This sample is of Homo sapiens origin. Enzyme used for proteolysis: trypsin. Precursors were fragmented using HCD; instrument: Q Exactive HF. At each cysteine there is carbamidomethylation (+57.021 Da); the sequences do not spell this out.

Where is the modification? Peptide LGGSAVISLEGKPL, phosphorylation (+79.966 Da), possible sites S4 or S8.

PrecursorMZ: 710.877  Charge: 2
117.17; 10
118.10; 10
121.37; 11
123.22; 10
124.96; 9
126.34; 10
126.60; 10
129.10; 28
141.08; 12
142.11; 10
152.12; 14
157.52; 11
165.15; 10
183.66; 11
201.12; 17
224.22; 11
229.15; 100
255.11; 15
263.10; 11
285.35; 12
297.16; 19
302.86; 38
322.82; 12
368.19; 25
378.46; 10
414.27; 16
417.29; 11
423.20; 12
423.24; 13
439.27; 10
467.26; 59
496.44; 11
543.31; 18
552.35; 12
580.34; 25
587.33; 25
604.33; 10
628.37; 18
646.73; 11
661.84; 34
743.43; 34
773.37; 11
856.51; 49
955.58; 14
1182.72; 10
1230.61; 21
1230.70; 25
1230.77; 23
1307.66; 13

Compatible with y7 at 743.43, y8 at 856.51 and y9 at 955.58: S4. Not compatible: S8. Site assignment: S4 (LGGS[Phospho]AVISLEGKPL).

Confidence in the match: confident, 99%
Fragment ions: y2 at 229.15, b6-H3PO4 at 467.26, y8 at 856.51, y7 at 743.43, b7-H3PO4 at 580.34, b5-H3PO4 at 368.19, b4-H3PO4 at 297.16, y5 at 543.31, internal-IS at 201.12, y4 at 414.27, y9 at 955.58, y13 at 1307.66